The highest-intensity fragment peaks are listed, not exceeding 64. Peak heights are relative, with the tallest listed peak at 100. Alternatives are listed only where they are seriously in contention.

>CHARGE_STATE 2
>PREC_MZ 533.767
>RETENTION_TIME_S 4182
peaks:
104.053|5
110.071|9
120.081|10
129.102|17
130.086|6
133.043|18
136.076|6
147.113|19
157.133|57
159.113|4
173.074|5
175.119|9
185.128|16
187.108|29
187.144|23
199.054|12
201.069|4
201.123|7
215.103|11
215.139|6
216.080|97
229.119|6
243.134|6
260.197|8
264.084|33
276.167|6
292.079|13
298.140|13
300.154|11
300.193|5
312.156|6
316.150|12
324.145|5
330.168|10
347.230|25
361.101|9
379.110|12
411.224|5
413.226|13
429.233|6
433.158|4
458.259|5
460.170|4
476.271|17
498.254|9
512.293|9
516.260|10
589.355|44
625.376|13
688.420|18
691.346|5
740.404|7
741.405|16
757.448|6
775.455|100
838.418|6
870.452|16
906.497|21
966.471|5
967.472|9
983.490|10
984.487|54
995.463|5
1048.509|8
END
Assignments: y1 +K 147.113 | y2 +L 260.197 | y3 +S 347.230 | y4 +E 476.271 | y5 +L 589.355 | y6 +V 688.420 | y7 +S 775.455 | y8 +M 906.497 | b2 +C[Carbamidomethyl]M 292.079 | b3 +S 379.110 | y1-18 129.102 | y1-17 130.086 | y4-18 458.259 | y7-18 757.448 | b3-18 361.101 | b4-18 460.170 | a1 133.043 | a2 264.084 | internal-SVL 300.193 | internal-LES-18 312.156 | internal-LES 330.168 | internal-SVLE 429.233 | imm(M) 104.053
Plausible peptides:
1. C[Carbamidomethyl]MSVLESLK [high]
Mods: carbamidomethylation on C1 | Elemental formula: C44H79N11O15S2 | Order taken from the database: none
Likely also present: AIDVTINEDLVHTR (3+, m/z 532.62): y1 175.119 | b2 185.128 | y2 276.167 | b3 300.154 | y3 413.226 | y4 512.293 | y5 625.376 | y6 740.404 | y8 983.490

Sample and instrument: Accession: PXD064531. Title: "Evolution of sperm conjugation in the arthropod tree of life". Experimental condition: organism: Cuerna striata; material: spermatostyles (pooled from several males); extract: SDS-PAGE gel slice, in-gel tryptic digest; fraction: gel slice 3. The enzyme used for digestion was trypsin. Analysis was carried out on Orbitrap Fusion Lumos.